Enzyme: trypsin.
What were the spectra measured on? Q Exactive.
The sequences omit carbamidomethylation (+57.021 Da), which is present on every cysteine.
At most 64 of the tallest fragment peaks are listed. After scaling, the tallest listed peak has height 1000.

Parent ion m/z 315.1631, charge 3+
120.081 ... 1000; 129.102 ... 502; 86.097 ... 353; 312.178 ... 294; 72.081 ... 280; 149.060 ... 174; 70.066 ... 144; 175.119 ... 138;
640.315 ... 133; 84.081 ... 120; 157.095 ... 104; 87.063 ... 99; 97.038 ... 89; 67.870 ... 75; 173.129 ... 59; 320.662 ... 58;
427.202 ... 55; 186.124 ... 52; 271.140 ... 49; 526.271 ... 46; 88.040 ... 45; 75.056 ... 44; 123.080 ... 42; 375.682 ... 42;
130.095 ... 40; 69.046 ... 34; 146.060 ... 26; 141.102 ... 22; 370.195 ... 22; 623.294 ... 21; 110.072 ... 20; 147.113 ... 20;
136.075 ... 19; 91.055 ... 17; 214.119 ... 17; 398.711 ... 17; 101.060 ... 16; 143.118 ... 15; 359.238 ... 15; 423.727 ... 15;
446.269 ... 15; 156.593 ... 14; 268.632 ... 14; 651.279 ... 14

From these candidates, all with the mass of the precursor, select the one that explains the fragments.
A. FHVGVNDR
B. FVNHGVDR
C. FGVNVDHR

C (FGVNVDHR). Counting the matched b and y ions gives 2 for A, 2 for B and 9 for C.

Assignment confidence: very strong
Marked peaks: 72.081 imm(V), 88.040 imm(D), 110.072 imm(H), 120.081 imm(F), 156.593 y2 2+, 175.119 y1, 186.124 VN-CO internal, 214.119 VN internal, 271.140 GVN internal, 312.178 y2, 320.662 y5 2+, 370.195 y6 2+, 398.711 y7 2+, 427.202 y3, 526.271 y4, 623.294 y5-NH3, 640.315 y5